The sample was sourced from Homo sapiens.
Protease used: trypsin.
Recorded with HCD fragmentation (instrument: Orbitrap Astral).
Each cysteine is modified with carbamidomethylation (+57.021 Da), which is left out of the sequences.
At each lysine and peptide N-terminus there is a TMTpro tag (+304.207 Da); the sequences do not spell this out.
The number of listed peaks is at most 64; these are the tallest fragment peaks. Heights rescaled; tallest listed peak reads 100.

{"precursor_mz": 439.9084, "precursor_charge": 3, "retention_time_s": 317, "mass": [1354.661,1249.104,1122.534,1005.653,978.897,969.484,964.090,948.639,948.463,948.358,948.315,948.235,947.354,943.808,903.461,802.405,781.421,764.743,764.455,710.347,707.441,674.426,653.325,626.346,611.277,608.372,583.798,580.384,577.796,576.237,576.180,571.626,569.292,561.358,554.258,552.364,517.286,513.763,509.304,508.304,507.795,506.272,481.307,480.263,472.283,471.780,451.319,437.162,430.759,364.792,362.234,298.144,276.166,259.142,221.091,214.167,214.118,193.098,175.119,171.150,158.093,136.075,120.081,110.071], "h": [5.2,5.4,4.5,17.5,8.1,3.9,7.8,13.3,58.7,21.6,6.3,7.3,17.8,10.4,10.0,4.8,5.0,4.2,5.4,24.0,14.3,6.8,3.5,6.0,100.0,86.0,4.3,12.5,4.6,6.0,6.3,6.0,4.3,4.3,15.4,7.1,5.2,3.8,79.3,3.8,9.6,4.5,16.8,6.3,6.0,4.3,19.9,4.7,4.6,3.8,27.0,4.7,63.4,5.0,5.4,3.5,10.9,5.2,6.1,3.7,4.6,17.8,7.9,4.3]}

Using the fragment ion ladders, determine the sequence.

Precursor m/z 439.9084 at 3+ works out to 1316.703 Da neutral mass.

Start at 19.018 (water plus a proton) and follow the y series from the C-terminus:
y1 175.119: +156.101 = R
y2 276.166: +101.047 = T
y4 554.258: +278.092 = a gap (could be D + Y, or F + M, or M + M(+15.99), in either order)
y5 611.277: +57.019 = G
y6 710.347: +99.070 = V
Intact peptide (MH+) less the final y ion: 607.36 = a gap (could be F + R, or M(+15.99) + R, after taking off the terminal +304.21, in either order)

b ladder, read from the N-terminal end, beginning with a proton (1.007):
b1 362.234: +361.227 = G with the terminal +304.21
b2 509.304: +147.070 = F
b3 608.372: +99.068 = V
b4 707.441: +99.069 = V
b5 764.455: +57.014 = G

What the steps support is GFVVG<gap 278.092>TR; they leave the rest open.

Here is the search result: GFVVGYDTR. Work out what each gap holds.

- YD: calculated 278.090, observed 278.092
Its calculated mass is 1316.705 Da, and the precursor gives 1316.703.

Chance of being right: 0.99
Fragment annotation:
120.081,immonium F
136.075,immonium Y
158.093,y1-NH3
175.119,y1
193.098,int GY-CO
221.091,int GY
259.142,y2-NH3
276.166,y2
362.234,b1
481.307,a2
509.304,b2
554.258,y4
608.372,b3
611.277,y5
707.441,b4
710.347,y6
764.455,b5